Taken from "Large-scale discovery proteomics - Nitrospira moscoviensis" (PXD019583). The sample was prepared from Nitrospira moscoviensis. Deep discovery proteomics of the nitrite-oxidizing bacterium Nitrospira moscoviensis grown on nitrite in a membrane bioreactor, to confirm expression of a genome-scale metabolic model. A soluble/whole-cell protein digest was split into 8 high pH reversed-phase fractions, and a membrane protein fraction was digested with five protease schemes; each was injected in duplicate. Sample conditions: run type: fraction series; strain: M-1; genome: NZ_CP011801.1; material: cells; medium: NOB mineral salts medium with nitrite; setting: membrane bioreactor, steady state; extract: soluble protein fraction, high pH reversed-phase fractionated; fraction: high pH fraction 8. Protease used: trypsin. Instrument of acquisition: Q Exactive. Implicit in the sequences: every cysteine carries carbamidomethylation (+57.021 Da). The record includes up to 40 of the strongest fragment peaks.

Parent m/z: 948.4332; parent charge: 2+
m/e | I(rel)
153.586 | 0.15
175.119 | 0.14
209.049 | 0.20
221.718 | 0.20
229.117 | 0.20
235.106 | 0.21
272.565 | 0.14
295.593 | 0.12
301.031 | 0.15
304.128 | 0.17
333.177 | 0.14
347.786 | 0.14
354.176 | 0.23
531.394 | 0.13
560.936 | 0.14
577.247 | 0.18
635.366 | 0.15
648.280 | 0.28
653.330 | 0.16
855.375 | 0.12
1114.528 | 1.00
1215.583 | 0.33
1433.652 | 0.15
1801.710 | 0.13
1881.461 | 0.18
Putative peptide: LDFSSMTPQQLADEGEK
ID confidence: 0.90
Modifications: none
Formula: C80H126N20O31S
Mass error: -5.3 ppm
Bond coverage: 7 of 16
Protein match: Putative dihem cytochrome c (NITMOv2_3642, A0A0K2GGR8)
Observed mass: 1894.852 Da
Order not shown by the fragments: L1-D2, F3-S4, S5-M6, P8-L11, D13-E14, G15-K17
Assigned peaks:
- b2, 229.117
- internal-FS, 235.106
- y3, 333.177
- internal-PQQ, 354.176
- y5, 577.247
- y6, 648.280
- y10, 1114.528
- y11, 1215.583
- y13, 1433.652